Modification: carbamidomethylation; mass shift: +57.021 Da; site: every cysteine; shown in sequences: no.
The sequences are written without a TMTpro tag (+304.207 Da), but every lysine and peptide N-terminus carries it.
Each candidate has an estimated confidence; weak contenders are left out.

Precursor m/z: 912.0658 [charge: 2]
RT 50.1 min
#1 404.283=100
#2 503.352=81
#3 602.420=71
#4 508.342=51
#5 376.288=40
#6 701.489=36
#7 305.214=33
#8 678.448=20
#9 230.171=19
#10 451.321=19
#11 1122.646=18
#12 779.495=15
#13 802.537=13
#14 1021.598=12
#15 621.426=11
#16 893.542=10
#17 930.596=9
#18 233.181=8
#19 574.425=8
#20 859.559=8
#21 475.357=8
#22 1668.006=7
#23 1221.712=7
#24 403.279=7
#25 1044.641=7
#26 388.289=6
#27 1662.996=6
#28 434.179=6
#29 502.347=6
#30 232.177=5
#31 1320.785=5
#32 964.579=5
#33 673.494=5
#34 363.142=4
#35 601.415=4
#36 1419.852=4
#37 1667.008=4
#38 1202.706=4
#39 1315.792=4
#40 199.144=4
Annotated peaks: int VV = 199.144, whole tag = 305.214, a1+ = 376.288, b1+ = 404.283, y1+ = 451.321, a2+ = 475.357, b2+ = 503.352, y2+ = 508.342, a3+ = 574.425, b3+ = 602.420, y3+ = 621.426, a4+ = 673.494, y4+ = 678.448, b4+ = 701.489, y5+ = 779.495, b5+ = 802.537, b6+ = 859.559, y6+ = 893.542, b7+ = 930.596, y7+ = 964.579, y8+ = 1021.598, b8+ = 1044.641, y9+ = 1122.646, b10+ = 1202.706, y10+ = 1221.712, b11+ = 1315.792, y11+ = 1320.785, y12+ = 1419.852
Peptide call: VVVVTGANTGIGK
Confidence in the match: very strong, 99%
PTMs: only the fixed ones
Precursor mass error: -0.2 ppm
Explained intensity: 88%
Bond coverage: 12 of 12
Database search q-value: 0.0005
From protein: Retinol dehydrogenase 11 (RDH11, Q8TC12)
Protein positions: 43-55
Organism: Homo sapiens
Residues whose order the peaks leave open: none

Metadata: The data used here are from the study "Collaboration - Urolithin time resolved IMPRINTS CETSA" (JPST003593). Species of origin: Homo sapiens. The sample: strain: HEK293; material: cells; fraction: 18. Enzymatic digestion was performed using trypsin. Spectra were acquired by HCD fragmentation; the instrument was Q Exactive.